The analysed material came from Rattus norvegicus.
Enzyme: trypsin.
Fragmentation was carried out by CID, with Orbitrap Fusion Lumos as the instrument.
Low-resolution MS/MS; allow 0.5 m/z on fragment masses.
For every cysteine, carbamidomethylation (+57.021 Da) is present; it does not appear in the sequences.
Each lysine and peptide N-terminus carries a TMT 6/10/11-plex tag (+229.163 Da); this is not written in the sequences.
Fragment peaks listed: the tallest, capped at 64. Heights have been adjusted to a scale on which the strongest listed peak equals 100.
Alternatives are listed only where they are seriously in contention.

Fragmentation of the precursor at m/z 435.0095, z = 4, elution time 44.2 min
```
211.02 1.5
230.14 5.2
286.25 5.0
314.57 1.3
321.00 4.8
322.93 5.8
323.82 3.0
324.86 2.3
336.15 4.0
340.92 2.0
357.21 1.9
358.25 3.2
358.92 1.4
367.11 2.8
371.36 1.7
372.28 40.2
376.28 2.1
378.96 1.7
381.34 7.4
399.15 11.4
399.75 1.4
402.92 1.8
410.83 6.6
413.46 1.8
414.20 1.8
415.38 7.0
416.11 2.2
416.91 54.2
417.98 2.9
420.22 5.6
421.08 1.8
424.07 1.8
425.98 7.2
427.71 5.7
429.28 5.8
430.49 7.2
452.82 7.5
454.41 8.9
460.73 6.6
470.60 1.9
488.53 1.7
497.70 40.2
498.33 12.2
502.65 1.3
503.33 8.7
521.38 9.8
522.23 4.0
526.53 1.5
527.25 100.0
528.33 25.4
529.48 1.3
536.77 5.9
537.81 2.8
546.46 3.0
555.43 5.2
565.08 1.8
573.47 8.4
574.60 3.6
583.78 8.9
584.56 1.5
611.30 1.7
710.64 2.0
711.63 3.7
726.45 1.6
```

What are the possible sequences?
QGRGDSSSKK 99%

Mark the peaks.
372.28  b5^2
376.28  y1
415.38  b2
454.41  y4^2
497.70  y5^2
555.43  y6^2
583.78  y7^2

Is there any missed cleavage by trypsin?
The number of missed sites is 2: after R3 and K9.